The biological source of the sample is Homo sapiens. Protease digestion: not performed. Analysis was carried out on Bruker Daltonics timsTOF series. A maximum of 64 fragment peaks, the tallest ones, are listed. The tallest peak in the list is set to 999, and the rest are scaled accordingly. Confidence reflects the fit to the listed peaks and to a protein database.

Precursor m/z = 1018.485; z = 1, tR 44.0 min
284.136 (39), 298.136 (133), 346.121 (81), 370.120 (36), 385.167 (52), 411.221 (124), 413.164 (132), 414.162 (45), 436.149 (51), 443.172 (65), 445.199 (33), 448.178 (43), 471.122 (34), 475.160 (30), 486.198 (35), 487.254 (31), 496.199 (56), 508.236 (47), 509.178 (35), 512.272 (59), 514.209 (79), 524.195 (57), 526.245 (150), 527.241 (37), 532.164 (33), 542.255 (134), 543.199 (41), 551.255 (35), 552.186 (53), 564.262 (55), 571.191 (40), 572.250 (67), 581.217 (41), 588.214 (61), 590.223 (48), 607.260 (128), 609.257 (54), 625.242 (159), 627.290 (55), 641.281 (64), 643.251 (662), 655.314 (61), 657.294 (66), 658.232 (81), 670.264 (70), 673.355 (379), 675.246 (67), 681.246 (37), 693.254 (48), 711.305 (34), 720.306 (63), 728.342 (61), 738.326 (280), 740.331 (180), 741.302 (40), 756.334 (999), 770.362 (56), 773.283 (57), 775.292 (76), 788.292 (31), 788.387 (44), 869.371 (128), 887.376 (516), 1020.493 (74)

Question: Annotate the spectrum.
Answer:
- y6, 673.355
- y7 +D, 788.387
- b3 +TED, 346.121
- b4 +P, 443.172
- b5 +A, 514.209
- b6 +E, 643.251
- b7 +L, 756.334
- b8 +M, 887.376
- y4-H2O, 487.254
- y7-H2O, 770.362
- b5-H2O, 496.199
- b6-H2O, 625.242
- b7-H2O, 738.326
- b8-H2O, 869.371
- a7, 728.342
- internal PAE, 298.136
- internal PAEL, 411.221
- internal EDPA, 413.164
- internal PAELM, 542.255
- internal EDPA+i, 414.162

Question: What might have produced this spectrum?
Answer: {"TEDPAELML": "very likely"}

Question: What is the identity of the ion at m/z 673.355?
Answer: What appears at m/z 673.355 is y6, namely the last 6 residues (PAELML), charge 1+.